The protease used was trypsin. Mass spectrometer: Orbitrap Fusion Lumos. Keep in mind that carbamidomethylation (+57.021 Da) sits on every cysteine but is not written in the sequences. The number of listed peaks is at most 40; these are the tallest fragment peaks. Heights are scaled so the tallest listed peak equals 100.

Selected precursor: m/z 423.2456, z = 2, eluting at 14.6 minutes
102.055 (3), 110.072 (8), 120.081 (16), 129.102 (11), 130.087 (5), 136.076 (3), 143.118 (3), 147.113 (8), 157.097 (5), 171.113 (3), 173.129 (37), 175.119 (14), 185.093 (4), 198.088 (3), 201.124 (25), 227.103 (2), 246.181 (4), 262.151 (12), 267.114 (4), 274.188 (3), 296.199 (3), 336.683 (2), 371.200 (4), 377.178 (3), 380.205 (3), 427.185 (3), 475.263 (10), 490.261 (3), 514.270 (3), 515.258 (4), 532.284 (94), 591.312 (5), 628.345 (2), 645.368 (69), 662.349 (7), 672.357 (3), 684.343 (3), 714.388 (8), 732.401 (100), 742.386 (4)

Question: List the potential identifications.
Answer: ISIGSNVR
Estimated confidence: 99%

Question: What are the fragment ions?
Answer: y1 (175.119) | y2 (274.188) | y4 (475.263) | y5 (532.284) | y6 (645.368) | y7 (732.401) | b2 (201.124) | y5-H2O (514.270) | y5-NH3 (515.258) | y6-NH3 (628.345) | y7-H2O (714.388) | b3-H2O (296.199) | a2 (173.129) | int IG-CO (143.118) | int IG (171.113)

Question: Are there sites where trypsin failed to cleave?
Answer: No.